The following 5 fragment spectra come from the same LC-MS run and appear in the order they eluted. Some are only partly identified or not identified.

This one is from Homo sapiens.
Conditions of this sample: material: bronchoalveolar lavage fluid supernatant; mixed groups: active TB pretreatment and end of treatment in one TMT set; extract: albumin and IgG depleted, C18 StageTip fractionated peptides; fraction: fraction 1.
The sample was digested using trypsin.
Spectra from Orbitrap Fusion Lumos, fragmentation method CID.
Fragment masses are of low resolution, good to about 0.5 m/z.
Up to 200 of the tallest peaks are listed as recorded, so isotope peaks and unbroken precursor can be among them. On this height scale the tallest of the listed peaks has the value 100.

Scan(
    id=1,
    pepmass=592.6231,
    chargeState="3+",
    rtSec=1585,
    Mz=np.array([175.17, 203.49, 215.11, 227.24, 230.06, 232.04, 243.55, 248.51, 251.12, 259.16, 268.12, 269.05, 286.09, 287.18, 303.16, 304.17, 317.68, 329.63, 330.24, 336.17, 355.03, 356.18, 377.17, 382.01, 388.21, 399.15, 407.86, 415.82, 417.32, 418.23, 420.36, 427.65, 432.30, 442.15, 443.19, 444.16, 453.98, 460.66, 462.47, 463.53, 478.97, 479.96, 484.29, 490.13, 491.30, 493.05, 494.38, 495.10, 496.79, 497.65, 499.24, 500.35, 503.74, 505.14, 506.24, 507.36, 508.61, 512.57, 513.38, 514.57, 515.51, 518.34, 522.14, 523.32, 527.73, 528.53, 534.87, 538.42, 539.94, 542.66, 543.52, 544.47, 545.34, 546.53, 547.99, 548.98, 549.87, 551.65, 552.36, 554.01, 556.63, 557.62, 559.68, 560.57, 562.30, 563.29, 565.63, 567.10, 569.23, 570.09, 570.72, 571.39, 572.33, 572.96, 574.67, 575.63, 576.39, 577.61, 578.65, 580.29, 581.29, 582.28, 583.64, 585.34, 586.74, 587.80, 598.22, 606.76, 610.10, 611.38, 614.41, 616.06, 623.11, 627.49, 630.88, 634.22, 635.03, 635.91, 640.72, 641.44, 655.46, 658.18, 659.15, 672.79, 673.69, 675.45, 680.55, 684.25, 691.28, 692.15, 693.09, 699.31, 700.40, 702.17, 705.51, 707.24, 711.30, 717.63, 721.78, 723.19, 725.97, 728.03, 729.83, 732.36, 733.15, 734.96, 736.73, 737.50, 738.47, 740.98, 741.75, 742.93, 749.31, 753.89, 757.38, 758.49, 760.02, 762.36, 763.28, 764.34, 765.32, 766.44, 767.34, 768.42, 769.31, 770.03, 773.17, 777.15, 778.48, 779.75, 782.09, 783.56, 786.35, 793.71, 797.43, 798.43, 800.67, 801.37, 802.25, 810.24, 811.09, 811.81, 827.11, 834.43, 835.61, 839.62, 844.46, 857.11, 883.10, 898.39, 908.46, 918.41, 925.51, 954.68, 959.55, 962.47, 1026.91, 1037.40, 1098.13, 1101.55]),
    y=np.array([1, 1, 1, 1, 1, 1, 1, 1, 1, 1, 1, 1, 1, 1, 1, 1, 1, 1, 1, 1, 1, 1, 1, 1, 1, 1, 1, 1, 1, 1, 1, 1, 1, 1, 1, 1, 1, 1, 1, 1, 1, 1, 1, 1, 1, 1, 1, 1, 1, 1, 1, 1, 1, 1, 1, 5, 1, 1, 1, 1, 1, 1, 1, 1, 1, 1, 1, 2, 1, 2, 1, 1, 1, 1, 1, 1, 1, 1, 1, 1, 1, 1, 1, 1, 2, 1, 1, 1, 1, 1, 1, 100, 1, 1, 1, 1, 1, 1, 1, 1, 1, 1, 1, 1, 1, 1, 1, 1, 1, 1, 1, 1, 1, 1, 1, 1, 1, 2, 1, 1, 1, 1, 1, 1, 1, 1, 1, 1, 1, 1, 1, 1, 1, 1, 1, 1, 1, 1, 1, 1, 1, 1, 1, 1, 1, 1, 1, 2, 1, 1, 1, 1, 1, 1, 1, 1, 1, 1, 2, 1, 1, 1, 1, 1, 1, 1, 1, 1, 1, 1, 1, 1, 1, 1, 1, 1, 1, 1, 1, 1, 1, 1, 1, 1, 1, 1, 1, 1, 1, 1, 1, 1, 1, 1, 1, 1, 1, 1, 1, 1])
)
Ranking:
1. [+229.1629]-M[+15.9949]EGAEAQRPEEAGR (fairly confident)
Marked peaks: 507.36 y9++, 571.39 y10++, 737.50 b11++

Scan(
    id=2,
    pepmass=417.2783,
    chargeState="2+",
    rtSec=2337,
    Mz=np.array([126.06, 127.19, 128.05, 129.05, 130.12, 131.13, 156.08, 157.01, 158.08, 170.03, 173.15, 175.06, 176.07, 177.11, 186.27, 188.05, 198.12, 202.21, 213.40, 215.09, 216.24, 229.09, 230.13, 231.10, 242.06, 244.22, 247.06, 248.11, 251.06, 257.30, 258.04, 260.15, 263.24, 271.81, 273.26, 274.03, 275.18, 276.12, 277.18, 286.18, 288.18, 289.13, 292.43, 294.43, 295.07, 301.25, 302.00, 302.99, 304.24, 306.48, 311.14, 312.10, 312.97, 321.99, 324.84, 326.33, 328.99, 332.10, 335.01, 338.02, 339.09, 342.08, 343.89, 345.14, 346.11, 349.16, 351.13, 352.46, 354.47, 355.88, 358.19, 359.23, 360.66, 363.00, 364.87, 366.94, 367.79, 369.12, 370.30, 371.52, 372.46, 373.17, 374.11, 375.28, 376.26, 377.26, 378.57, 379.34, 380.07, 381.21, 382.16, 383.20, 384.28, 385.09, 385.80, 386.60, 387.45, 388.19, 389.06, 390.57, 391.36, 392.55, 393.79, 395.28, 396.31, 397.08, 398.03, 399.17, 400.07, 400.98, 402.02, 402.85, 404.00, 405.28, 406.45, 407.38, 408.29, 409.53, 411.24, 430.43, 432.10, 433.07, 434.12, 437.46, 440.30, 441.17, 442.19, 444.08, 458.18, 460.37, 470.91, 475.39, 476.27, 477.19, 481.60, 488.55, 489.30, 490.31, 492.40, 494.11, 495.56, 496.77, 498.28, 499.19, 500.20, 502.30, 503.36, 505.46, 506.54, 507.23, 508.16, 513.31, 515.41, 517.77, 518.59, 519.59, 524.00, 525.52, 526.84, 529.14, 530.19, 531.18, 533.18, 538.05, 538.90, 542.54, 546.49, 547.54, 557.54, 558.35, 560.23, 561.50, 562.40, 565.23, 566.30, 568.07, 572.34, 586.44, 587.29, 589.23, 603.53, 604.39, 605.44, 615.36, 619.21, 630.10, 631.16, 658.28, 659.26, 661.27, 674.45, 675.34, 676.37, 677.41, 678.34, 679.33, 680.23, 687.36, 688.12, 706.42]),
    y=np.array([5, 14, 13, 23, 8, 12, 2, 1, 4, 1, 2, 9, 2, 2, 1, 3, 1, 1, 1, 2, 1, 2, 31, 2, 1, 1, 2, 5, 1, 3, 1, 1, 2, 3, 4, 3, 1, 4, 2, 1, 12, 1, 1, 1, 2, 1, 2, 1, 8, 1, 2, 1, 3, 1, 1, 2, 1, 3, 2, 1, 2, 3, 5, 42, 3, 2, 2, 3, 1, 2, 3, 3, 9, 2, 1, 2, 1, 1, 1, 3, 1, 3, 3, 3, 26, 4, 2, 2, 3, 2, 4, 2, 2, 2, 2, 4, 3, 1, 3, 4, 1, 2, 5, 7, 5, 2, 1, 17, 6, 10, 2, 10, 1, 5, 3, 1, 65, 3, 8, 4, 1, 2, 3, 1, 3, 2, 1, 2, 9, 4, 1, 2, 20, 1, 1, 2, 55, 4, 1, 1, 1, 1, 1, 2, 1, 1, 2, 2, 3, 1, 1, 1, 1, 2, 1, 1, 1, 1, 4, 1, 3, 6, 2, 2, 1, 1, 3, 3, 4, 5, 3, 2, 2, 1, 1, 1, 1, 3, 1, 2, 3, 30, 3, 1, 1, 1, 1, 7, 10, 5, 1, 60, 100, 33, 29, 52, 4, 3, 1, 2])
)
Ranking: unidentified

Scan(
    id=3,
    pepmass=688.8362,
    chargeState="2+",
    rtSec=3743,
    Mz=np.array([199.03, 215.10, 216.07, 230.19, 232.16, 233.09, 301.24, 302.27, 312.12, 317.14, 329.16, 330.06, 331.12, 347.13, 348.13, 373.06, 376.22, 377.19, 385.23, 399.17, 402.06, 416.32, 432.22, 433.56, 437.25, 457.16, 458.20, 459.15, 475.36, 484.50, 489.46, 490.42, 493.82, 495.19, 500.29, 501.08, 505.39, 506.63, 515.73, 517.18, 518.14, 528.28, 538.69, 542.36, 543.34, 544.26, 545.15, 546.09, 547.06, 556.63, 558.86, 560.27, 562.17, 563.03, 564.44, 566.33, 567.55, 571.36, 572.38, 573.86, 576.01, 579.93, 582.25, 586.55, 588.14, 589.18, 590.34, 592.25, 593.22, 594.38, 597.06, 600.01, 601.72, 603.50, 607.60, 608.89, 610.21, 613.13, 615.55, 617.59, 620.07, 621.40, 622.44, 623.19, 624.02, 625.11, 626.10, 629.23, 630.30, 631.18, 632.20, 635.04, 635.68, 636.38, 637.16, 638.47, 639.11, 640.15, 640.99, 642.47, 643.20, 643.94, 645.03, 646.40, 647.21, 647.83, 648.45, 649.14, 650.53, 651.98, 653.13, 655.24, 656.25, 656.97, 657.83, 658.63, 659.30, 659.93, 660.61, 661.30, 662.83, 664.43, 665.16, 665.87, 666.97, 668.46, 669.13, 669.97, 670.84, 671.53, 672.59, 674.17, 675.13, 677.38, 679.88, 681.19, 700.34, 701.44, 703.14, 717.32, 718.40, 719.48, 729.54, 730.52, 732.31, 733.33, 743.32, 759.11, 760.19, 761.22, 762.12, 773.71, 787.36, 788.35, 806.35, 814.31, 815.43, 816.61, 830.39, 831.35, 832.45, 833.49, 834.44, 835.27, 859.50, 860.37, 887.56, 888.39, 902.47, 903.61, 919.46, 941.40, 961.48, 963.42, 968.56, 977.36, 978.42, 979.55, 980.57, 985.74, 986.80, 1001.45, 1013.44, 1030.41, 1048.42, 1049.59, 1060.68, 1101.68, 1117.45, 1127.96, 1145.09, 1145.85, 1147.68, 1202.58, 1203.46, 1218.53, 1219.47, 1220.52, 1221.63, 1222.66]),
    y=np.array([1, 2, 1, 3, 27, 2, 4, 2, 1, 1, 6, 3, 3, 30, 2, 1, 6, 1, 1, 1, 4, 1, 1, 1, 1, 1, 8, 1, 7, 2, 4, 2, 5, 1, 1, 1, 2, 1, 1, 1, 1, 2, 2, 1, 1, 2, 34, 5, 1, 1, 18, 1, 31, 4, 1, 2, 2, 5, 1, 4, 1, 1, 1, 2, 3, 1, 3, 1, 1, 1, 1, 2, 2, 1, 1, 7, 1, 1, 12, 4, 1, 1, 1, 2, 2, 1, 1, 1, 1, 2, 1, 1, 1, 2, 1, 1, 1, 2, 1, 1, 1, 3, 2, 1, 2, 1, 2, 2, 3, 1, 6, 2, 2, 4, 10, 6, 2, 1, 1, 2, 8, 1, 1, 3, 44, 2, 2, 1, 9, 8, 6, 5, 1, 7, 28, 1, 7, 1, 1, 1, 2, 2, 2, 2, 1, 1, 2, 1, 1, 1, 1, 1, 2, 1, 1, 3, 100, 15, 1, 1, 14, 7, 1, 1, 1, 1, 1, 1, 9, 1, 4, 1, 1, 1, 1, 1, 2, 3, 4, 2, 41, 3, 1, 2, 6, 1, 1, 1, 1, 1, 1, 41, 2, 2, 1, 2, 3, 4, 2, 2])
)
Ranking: not identified

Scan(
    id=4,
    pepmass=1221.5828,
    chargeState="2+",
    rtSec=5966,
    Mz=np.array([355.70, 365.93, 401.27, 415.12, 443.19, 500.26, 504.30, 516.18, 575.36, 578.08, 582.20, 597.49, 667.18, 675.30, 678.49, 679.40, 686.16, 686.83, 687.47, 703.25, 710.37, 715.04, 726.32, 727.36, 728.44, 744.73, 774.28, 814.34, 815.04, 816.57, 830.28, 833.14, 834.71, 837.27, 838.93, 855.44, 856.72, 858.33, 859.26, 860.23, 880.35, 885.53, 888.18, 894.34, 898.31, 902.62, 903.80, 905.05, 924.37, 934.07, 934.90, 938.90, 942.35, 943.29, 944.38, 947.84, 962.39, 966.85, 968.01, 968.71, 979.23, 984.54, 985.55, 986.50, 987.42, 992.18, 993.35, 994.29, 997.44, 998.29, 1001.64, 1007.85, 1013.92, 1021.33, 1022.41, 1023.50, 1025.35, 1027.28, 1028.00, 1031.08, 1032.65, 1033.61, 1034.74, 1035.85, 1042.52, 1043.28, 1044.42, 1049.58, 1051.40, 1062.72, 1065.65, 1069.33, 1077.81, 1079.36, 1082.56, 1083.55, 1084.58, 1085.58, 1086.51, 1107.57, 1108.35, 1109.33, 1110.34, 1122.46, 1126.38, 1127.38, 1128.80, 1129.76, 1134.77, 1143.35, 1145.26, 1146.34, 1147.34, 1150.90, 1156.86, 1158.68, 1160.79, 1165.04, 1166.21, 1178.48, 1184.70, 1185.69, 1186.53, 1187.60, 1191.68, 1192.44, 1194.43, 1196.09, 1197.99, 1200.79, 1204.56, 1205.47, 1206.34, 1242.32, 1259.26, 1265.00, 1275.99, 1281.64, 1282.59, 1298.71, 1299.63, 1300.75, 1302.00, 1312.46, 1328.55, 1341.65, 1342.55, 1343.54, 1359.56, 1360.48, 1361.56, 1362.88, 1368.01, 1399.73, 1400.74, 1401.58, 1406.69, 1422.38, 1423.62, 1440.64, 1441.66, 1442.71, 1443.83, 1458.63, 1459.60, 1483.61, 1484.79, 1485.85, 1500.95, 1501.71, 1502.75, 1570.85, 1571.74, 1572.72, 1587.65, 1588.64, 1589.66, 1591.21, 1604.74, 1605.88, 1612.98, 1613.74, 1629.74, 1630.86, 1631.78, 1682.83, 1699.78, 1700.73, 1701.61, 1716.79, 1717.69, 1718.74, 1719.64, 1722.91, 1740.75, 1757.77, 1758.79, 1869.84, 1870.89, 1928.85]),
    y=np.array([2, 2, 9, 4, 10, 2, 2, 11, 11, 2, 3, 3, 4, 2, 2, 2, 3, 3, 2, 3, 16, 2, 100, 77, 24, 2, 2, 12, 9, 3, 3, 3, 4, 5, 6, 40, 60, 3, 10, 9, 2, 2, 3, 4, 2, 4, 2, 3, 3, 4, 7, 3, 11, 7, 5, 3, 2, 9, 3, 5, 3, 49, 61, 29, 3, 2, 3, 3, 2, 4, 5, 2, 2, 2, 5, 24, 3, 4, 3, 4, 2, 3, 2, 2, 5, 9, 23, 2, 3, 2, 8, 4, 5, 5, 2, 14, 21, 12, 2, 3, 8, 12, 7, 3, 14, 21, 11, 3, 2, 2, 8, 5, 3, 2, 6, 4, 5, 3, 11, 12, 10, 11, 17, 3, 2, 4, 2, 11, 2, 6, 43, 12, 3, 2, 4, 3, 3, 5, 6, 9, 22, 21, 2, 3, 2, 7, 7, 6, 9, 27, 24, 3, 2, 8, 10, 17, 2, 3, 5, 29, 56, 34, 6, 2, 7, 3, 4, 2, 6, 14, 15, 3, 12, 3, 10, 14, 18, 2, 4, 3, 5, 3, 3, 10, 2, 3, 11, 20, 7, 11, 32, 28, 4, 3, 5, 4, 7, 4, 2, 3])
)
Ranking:
1. [+42.0106]-ADDVDQQQTTNTVEEPLDLIR (confident)
Marked peaks: 401.27 y3, 415.12 a4, 443.19 b4, 516.18 y4, 686.16 b6, 726.32 y6, 814.34 b7, 815.04 y14++, 855.44 y7, 924.37 b8-H2O, 942.35 b8, 943.29 b8 M+1, 984.54 y8, 1025.35 b9-H2O, 1043.28 b9, 1065.65 y9-H2O, 1083.55 y9, 1126.38 b10-H2O, 1127.38 b10-NH3, 1184.70 y10, 1281.64 y11-NH3, 1298.71 y11, 1359.56 b12, 1399.73 y12, 1440.64 b13-H2O, 1441.66 b13-NH3, 1442.71 b13-NH3 M+1, 1458.63 b13, 1587.65 b14, 1699.78 b15-NH3, 1716.79 b15

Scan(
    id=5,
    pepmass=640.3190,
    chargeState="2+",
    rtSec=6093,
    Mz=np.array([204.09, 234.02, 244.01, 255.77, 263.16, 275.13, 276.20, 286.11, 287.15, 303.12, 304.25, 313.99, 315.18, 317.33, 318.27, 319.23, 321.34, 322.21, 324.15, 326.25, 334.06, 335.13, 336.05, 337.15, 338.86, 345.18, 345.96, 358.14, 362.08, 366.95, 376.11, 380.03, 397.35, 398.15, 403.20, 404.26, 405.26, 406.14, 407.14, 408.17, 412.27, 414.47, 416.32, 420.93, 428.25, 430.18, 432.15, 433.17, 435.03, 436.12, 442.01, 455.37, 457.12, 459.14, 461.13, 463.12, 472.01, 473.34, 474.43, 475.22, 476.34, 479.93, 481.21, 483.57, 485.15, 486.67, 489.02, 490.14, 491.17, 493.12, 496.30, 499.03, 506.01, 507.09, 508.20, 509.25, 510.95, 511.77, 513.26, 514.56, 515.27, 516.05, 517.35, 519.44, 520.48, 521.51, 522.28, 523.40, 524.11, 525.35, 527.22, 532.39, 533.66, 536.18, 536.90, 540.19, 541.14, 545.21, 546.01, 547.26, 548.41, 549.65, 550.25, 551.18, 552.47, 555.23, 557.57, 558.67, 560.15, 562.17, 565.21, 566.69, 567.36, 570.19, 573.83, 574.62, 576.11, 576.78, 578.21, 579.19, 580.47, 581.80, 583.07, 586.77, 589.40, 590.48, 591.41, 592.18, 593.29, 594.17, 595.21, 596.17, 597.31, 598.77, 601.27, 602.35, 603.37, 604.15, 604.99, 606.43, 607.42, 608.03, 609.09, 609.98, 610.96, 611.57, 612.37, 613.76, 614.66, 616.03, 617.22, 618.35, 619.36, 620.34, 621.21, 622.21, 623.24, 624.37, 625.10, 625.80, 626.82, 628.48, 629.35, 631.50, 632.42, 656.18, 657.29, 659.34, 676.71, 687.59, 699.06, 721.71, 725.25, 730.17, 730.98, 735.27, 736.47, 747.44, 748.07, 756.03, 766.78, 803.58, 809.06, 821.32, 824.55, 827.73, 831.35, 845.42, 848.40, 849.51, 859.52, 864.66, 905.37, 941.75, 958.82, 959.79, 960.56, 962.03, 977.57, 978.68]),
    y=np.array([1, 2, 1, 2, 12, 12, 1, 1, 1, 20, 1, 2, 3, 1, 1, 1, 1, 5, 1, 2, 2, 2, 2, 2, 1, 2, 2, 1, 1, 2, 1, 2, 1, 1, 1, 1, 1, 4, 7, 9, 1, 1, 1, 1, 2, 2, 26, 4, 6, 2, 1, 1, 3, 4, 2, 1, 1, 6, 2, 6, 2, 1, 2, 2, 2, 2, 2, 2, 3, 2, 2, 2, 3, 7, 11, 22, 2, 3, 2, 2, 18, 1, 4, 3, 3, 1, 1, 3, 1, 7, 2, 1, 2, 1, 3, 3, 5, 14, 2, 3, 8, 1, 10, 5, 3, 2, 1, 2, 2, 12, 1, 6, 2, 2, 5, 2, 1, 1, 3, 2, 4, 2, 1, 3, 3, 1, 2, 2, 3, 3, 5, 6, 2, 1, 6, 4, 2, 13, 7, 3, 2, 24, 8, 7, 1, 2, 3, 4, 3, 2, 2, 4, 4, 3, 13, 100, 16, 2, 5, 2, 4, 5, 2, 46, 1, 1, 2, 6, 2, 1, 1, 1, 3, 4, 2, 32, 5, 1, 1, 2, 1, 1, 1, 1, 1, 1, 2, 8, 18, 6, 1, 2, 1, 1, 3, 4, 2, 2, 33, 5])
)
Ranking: no reliable match